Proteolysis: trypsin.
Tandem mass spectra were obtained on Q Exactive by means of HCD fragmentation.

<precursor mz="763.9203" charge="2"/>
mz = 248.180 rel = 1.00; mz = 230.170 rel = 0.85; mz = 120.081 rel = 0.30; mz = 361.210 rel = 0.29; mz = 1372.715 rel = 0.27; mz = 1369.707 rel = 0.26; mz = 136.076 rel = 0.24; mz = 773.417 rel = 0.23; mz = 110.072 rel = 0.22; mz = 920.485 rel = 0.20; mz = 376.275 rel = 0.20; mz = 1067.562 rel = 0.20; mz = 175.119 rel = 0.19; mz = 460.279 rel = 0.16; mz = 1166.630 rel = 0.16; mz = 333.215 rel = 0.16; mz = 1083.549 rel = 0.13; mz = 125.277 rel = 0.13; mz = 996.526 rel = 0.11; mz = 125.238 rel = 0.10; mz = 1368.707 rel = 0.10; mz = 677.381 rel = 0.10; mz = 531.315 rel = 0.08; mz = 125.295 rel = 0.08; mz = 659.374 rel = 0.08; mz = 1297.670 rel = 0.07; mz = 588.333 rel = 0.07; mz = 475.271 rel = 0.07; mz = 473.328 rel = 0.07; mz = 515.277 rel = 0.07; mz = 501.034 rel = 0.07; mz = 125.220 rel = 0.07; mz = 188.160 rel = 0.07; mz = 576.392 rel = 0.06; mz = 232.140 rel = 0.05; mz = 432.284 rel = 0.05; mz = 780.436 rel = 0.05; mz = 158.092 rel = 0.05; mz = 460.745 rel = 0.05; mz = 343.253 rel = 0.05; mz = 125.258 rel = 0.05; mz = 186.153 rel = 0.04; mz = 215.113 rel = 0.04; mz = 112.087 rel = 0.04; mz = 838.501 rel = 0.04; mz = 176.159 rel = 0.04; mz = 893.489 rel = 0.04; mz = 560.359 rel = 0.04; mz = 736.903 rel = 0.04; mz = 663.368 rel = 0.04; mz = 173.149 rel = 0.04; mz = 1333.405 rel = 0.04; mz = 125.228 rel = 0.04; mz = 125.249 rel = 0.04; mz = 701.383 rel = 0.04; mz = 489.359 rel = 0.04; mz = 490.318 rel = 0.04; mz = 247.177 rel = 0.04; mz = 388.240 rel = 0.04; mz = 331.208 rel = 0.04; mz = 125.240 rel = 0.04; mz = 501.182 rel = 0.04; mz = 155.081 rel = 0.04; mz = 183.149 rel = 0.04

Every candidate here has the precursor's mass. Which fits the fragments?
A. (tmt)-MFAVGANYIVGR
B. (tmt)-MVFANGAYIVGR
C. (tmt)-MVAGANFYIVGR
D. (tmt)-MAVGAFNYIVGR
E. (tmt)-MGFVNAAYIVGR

C, i.e. (tmt)-MVAGANFYIVGR.

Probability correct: 99%
Peak annotations: 175.12 y1, 232.14 y2, 331.21 y3, 996.53 y9, 1067.56 y10, 1166.63 y11, 361.21 b1, 460.28 b2, 531.32 b3, 588.33 b4, 659.37 b5, 773.42 b6, 920.49 b7, 1083.55 b8, 158.09 y1-NH3, 215.11 y2-NH3, 333.22 a1, 432.28 a2, 112.09 R-NH3 immonium, 120.08 F immonium, 136.08 Y immonium, 230.17 whole tag